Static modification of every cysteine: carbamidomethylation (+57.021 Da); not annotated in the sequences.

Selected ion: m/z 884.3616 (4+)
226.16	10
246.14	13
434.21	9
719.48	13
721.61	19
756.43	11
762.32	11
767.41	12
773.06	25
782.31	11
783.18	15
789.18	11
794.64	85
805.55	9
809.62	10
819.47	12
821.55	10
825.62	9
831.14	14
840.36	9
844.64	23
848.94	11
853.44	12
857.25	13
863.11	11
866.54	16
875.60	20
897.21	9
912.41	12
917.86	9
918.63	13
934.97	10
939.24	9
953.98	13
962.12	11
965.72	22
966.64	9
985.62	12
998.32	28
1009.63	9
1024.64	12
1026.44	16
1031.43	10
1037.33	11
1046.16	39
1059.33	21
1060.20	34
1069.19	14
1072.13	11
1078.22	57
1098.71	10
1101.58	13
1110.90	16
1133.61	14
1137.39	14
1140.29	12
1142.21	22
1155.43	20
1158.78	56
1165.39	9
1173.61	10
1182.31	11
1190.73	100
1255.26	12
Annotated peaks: 985.62 = y8, 721.61 = y11^2 +NWR, 844.64 = y13^2 +MD, 917.86 = y14^2 +M(ox), 1078.22 = y16^2 +CC, 1142.21 = y17^2 +Q, 1190.73 = y18^2 +P, 1255.26 = y19^2 +E, 434.21 = b3 +CLC, 783.18 = b6 +FSD, 912.41 = b7 +E, 1026.44 = b8 +N, 1155.43 = b9 +E, 1137.39 = b9-18, 246.14 = a2, 998.32 = y15^2 or a8
Likeliest peptide: CLCFSDENEPQCCM(ox)MDNWRPCQPLKSR, 65%; alternatively CLCFSDENEPQCCMM(ox)DNWRPCQPLKSR, 25%
The doubt is over which residue is modified.
Protein match: Carbonic anhydrase (LOC110086873, A0A6J0UUZ8) | Protein's organism: Pogona vitticeps | Measured neutral mass: 3533.417 Da

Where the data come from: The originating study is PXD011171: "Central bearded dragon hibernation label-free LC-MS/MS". This sample is of Pogona vitticeps origin. The peptides come from proteins digested with trypsin. Data acquired on Orbitrap Fusion Lumos. Fragment tolerance: 0.5 m/z.